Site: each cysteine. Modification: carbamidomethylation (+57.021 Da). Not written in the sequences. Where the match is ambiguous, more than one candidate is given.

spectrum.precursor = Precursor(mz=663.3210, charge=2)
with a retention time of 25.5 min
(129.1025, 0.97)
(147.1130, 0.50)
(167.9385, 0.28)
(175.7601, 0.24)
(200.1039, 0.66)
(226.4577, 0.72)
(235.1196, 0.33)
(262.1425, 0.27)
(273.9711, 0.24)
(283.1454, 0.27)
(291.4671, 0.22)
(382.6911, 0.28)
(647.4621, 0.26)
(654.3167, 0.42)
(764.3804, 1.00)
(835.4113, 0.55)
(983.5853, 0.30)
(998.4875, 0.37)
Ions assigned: 129.1025 (y1-18), 147.1130 (y1), 200.1039 (b2), 262.1425 (y2), 382.6911 (y6^2), 654.3167 (precursor-18^2), 764.3804 (y6), 835.4113 (y7), 998.4875 (y8)
Sequences that fit:
#1 AQQYAPEYLDK (99%)
Formula: C60H88N14O20
Calculated monoisotopic mass: 1324.6299 Da
Precursor error: -1.9 ppm
Share of listed intensity explained: 64%
Cleavages seen: 6 of 10
Order not fixed by the main ion series: A1-Q2, P6-L9

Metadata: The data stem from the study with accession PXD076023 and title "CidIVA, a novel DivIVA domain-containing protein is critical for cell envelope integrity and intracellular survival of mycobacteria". The sample: organism: Mycobacterium smegmatis; material: cell lysate immunoprecipitate; treatment: anti-FLAG pull-down; time: 12 h growth. Peptides were produced with trypsin as the protease. Instrument used: orbitrap. Fragmentation used: HCD.